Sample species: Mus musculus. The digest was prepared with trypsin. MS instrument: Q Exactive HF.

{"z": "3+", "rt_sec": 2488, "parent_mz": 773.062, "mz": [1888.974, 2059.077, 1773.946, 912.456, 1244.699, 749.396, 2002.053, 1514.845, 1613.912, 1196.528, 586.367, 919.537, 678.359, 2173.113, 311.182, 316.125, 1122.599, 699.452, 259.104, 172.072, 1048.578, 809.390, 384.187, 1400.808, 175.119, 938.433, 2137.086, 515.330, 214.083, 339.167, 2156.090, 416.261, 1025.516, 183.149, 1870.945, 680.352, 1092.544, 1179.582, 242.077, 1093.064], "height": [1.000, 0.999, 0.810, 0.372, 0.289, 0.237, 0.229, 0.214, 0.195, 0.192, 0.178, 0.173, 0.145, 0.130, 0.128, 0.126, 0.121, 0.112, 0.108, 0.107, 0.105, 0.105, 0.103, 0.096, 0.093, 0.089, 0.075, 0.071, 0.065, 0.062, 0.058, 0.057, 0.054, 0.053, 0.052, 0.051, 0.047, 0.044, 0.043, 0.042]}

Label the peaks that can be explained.
| m/z | ion |
|---|---|
| 175.12 | y1 |
| 416.26 | y4 |
| 515.33 | y5 |
| 586.37 | y6 |
| 699.45 | y7 |
| 919.54 | y9 |
| 1048.58 | y10 |
| 1244.70 | y12 |
| 1400.81 | y13 |
| 1514.85 | y14 |
| 1613.91 | y15 |
| 1773.95 | y16 |
| 1888.97 | y17 |
| 2002.05 | y18 |
| 2059.08 | y19 |
| 2173.11 | y20 |
| 259.10 | b2 |
| 316.13 | b3 |
| 1870.95 | y17-H2O |
| 2156.09 | y20-NH3 |
| 242.08 | b2-NH3 |
| 172.07 | internal NG |

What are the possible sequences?
(cam)-SNGLDC(cam)VNRPVEGYLAVAAVR (prob. 85%)